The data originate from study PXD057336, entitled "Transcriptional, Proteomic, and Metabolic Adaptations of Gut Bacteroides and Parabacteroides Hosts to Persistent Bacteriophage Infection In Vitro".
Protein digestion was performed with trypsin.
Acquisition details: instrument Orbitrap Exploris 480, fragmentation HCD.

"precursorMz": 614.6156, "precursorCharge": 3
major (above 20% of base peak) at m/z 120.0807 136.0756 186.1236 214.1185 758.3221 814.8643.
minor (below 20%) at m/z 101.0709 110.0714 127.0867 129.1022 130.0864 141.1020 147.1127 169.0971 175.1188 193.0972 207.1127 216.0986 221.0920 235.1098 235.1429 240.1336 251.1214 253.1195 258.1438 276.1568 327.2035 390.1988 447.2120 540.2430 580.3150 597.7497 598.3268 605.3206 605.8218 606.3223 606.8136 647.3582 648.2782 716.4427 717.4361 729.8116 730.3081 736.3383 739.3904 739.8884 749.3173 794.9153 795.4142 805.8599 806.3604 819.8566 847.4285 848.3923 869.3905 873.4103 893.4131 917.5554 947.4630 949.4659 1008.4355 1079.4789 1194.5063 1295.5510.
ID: NVLGYTDADSREMNEK (0.99)
Formula: C75H120N22O30S
Calculated monoisotopic mass: 1840.8261 Da
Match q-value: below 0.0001
Protein's organism: Bacteroides intestinalis
Identified fragments: 129.1022 -> y1-18, 130.0864 -> y1-17, 136.0756 -> imm Y, 147.1127 -> y1, 186.1236 -> a2, 193.0972 -> int GY-28, 214.1185 -> b2, 221.0920 -> int GY, 258.1438 -> y2-18, 276.1568 -> y2, 327.2035 -> b3, 390.1988 -> y3, 447.2120 -> y7(2+), 540.2430 -> y9(2+), 648.2782 -> y11(2+), 729.8116 -> y12(2+), 730.3081 -> y12(2+) iso1, 749.3173 -> y13-18(2+), 758.3221 -> y13(2+), 805.8599 -> y14-18(2+), 806.3604 -> y14-18(2+) iso1, 814.8643 -> y14(2+), 893.4131 -> y7, 1008.4355 -> y8, 1079.4789 -> y9, 1194.5063 -> y10, 1295.5510 -> y11